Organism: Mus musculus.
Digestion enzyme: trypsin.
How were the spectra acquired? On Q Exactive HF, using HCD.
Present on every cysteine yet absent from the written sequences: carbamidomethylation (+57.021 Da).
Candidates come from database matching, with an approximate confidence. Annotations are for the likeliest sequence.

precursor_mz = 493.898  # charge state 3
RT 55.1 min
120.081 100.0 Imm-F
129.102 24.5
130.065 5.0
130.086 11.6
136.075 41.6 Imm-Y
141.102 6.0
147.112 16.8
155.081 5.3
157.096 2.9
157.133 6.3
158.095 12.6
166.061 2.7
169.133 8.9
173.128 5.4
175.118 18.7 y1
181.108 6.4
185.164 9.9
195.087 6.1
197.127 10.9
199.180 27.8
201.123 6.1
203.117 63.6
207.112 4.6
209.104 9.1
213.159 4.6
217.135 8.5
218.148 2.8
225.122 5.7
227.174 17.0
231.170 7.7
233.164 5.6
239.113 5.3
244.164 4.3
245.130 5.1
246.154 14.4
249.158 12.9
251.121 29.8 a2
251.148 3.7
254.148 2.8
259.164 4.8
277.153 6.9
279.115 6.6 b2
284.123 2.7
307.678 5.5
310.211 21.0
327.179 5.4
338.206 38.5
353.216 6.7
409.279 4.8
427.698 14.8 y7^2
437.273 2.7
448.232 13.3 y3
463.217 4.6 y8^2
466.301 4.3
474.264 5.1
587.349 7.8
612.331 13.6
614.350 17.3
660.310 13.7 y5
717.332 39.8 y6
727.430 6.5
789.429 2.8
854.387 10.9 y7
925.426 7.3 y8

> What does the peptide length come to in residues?
The peptide has 12 residues.

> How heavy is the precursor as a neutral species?
The expression (m/z − 1.00728) × 3 evaluates to 1478.672 Da.

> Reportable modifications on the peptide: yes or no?
No modification to report.

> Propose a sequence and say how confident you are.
{"FMLYAHGPDLCR": "confident"}

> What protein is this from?
Ribonuclease 3 (Drosha, Q5HZJ0), residues 1020 to 1031; number of other genes with the same peptide: 1.

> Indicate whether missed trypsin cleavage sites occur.
No, none.

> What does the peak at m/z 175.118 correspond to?
The m/z 175.118 peak is y1, meaning the last residue (R), charge 1+.

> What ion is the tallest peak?
Identity of m/z 120.081: Imm-F - the immonium ion of phenylalanine.